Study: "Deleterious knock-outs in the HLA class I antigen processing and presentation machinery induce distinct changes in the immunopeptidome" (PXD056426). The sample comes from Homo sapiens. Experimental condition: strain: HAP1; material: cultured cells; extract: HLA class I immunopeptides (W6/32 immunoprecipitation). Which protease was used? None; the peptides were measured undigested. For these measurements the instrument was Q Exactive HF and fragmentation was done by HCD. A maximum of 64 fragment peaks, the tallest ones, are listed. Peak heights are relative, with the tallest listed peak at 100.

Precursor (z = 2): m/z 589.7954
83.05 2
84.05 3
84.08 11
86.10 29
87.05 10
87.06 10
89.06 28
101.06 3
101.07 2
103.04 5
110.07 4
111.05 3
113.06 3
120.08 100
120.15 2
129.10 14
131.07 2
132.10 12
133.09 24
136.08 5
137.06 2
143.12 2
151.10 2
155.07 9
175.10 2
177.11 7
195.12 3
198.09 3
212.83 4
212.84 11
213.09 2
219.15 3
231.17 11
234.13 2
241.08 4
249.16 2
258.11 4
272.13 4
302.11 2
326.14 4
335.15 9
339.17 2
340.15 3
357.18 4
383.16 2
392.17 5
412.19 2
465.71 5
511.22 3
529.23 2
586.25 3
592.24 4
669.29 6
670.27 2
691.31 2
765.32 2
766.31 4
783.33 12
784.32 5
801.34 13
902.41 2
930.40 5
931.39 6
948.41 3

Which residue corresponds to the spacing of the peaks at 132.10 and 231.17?
The residue matching the gap of 99.07 is valine (V), residue mass 99.07.

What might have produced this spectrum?
* QEVGDGTNFVL (prob. 0.99)

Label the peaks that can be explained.
imm. E-H2O 84.05; imm. L/I 86.10; imm. N 87.06; a1 101.07; imm. F 120.08; y1 132.10; y2 231.17; b2-NH3 241.08; b2 258.11; internal VGD 272.13; b3-H2O 339.17; b3-NH3 340.15; b3 357.18; b5-H2O 511.22; b5 529.23; b6 586.25; b7-H2O 669.29; b7-NH3 670.27; b8-H2O 783.33; b8-NH3 784.32; b8 801.34; b9-H2O 930.40; b9-NH3 931.39; b9 948.41

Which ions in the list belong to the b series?
b2, b3, b5, b6, b8 and b9.

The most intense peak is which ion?
m/z 120.08 is identified as imm. F, representing the immonium ion of phenylalanine.